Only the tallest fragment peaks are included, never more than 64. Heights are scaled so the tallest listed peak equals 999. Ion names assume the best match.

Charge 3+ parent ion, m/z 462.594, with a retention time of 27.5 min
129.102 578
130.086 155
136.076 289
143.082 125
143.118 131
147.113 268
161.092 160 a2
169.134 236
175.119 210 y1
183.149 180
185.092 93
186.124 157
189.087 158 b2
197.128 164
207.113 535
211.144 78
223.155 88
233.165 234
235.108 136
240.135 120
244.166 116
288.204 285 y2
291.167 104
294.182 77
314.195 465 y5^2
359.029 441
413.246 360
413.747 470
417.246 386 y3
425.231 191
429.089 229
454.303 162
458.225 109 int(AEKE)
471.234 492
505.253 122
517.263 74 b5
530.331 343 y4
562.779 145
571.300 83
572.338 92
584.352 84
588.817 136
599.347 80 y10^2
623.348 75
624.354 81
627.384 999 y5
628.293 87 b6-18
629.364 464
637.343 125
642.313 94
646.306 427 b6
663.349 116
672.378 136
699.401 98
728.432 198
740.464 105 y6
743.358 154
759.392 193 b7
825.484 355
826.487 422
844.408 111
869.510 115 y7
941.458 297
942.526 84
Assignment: STAEKEIPIELR
Certainty: very high, 99%
Modifications: none
Formula: C60H104N16O21
Backbone bonds with an ion: 8 of 11
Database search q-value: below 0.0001
Protein's organism: Arabidopsis thaliana
Neutral mass: 1384.760 Da
Order taken from the database: S1-T2, A3-K5
Likely also present: SFNVPTTHWSGR, 3+, precursor 463.56. Ions: b2 235.108, y4 505.253, y5 642.313, y6 743.358, y7 844.408, y8 941.458

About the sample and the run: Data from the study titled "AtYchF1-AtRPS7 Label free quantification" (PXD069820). Sample: Arabidopsis thaliana. Sample conditions: material: whole seedlings; time: 11 days old. Digestion protease: trypsin. Data were collected with HCD fragmentation on Orbitrap Fusion Lumos.